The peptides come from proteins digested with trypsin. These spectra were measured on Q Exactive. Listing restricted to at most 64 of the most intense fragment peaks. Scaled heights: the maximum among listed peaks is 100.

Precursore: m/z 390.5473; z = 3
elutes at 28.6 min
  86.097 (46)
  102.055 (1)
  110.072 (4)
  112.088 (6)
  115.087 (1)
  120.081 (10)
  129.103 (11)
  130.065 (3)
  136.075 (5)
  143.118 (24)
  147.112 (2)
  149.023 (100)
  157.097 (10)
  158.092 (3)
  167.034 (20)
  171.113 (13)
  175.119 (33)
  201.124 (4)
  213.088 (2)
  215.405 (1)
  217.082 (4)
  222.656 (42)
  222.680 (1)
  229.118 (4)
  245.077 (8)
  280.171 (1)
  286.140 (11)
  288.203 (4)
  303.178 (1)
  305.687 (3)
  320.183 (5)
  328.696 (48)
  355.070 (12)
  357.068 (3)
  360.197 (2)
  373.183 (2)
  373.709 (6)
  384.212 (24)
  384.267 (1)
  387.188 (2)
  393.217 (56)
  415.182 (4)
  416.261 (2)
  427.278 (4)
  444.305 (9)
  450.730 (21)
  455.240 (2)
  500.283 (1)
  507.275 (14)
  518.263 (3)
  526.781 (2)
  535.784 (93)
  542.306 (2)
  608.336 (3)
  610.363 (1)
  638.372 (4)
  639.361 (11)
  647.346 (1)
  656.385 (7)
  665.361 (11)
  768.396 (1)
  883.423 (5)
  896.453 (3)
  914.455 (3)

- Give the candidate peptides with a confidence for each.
  * VGLDEPDLRR (99%)

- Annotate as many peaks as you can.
  y9++ at 535.784, y6++ at 393.217, y5++ at 328.696, L/I immonium at 86.097, y3++ at 222.656, y1+ at 175.119, int(GL-CO) at 143.118, y6-H2O++ at 384.212, y7++ at 450.730, y8++ at 507.275, int(GL) at 171.113, int(GLD) at 286.140, a2+ at 129.103, y5-NH3+ at 639.361, b2+ at 157.097, y3+ at 444.305, int(DE) at 245.077, y5+ at 656.385, R-NH3 immonium at 112.088, y7-NH3+ at 883.423, y5-NH3++ at 320.183, y3-NH3+ at 427.278, int(LD) at 229.118, y5-H2O+ at 638.372, int(GLDE) at 415.182, int(DE-CO) at 217.082, int(LD-CO) at 201.124, y1-NH3+ at 158.092, y9-H2O++ at 526.781, int(PD) at 213.088, y4-NH3+ at 542.306, y4++ at 280.171, y6-NH3+ at 768.396, E immonium at 102.055

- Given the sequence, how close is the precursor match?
  Using the theoretical m/z of 390.5473, one obtains an error of 0.0 ppm.

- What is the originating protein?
  Pseudouridine-5'-phosphate glycosidase (psuG, Q0RBB8), residues 70 to 79.